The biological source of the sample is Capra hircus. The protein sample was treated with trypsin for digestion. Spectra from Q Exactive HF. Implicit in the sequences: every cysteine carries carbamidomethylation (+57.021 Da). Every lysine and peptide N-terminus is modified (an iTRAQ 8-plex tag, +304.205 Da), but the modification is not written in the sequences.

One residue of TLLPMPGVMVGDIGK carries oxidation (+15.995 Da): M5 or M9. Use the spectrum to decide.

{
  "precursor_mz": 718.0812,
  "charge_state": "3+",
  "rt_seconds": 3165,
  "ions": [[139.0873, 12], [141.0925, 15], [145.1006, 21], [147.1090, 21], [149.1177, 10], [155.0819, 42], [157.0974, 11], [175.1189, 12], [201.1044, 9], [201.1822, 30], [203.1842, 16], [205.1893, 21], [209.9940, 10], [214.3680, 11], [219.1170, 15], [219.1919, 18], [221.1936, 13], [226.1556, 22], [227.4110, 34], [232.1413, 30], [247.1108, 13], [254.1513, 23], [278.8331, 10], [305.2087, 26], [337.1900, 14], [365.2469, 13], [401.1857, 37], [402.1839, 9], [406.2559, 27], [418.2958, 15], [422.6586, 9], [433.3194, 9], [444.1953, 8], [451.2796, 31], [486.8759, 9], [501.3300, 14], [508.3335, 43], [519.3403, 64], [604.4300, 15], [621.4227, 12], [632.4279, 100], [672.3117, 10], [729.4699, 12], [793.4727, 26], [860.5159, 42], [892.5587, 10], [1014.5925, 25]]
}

With the modification on M9 there is a fit to b5 at 860.5159 and b7 at 1014.5925; with it on M5 there is not. The site of modification is M9; the peptide is TLLPMPGVM[+15.9949]VGDIGK.

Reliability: 0.99
Fragment matches: 508.3335 [y2 +GK] | 621.4227 [y3 +I] | 793.4727 [y5 +GD] | 406.2559 [b1 +T] | 519.3403 [b2 +L] | 632.4279 [b3 +L] | 729.4699 [b4 +P] | 860.5159 [b5 +M] | 1014.5925 [b7 +PG] | 501.3300 [b2-H2O] | 604.4300 [a3] | 401.1857 [int. PGVM[+15.9949]] | 305.2087 [whole tag]